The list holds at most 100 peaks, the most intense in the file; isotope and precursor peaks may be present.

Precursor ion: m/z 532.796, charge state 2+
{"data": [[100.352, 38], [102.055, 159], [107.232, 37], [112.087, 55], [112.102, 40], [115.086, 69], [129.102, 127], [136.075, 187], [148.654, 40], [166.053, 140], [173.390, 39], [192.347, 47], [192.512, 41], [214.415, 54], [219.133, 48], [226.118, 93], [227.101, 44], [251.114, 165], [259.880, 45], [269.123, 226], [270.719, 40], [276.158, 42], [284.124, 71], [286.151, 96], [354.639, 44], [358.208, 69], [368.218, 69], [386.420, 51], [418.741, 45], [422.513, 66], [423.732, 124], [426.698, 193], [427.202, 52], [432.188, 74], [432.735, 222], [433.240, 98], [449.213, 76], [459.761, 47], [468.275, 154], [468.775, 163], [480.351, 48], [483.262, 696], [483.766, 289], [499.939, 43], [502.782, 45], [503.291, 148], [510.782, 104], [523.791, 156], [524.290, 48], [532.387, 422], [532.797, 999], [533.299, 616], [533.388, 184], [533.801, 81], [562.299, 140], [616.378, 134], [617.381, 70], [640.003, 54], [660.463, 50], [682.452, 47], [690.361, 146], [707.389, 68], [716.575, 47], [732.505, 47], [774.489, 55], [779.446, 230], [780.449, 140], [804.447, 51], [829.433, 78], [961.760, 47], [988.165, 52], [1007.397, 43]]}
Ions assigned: y2 +TV = 219.13 | y4 +QR = 503.29 | y5 +L = 616.38 | y6 +Y = 779.45 | y7^2 +R = 468.28 | b2 +ER = 286.15 | b3 +Y = 449.21 | b4 +L = 562.30 | b5 +Q = 690.36 | b6^2 +R = 423.73 | y3-17 = 358.21 | y7-17^2 = 459.76 | b2-17 = 269.12 | b3-17 = 432.19 | b6-17 = 829.43 | a1 = 102.06 | parent-18^2 = 523.79 | parent^2 = 532.80 | R-17 immonium = 112.09 | Y immonium = 136.08 | y7^2 M+1 = 468.78 | parent-18^2 M+1 = 524.29 | parent^2 M+1 = 533.30 | parent^2 M+2 = 533.80 | y5 M+1 = 617.38 | y6 M+1 = 780.45
Top candidate: ERYLQRTV
Reliability: 99%
Also possible: none
Bonds covered: 6 of 7
From protein: Sorting nexin-2 (SNX2, O60749)
Organism: Homo sapiens
Precursor neutral mass: 1063.577 Da

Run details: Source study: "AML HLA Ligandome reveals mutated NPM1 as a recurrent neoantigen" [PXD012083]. The sample was taken from Homo sapiens. Sample conditions: material: peripheral blood mononuclear cells; clinical group: acute myeloid leukemia; extract: HLA-bound peptides (immunoprecipitation). Digestion protocol: none (no protease). For these spectra the fragmentation method was HCD.